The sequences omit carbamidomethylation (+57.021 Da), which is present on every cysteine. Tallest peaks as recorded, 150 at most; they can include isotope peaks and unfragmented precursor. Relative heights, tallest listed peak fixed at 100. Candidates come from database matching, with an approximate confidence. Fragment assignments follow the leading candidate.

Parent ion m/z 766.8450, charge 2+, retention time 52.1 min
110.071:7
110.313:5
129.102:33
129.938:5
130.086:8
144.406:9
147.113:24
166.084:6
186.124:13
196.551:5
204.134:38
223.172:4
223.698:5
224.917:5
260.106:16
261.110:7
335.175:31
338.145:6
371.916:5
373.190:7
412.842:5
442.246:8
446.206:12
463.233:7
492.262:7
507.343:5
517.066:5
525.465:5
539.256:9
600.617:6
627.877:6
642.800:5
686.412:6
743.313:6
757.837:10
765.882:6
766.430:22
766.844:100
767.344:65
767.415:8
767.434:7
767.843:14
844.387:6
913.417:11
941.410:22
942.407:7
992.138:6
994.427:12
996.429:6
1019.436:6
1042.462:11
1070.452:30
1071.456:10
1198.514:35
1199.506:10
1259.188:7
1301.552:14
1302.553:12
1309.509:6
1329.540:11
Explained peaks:
m/z 147.113: y1
m/z 204.134: y2
m/z 335.175: y3
m/z 463.233: y4
m/z 994.427: y9
m/z 539.256: b5
m/z 941.410: b9
m/z 1070.452: b10
m/z 1198.514: b11
m/z 1329.540: b12
m/z 129.102: y1-H2O
m/z 130.086: y1-NH3
m/z 186.124: y2-H2O
m/z 446.206: y4-NH3
m/z 913.417: a9
m/z 1042.462: a10
m/z 1301.552: a12
m/z 757.837: parent-H2O^2+
m/z 766.844: parent^2+
m/z 260.106: int. QM
m/z 767.344: parent^2+ M+1
m/z 767.843: parent^2+ M+2
m/z 942.407: b9 M+1
m/z 1071.456: b10 M+1
m/z 1302.553: a12 M+1
Proposed sequence: DN(-nh3)GIRPSSMEQMGK, 0.35; or other, 0.65
Measured neutral mass: 1531.675 Da

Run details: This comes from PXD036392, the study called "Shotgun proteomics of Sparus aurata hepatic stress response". Organism(s): Sparus aurata. Sample details: material: liver; trial: hypoxia; time: 48 h. Digested with trypsin. The instrument was Q Exactive.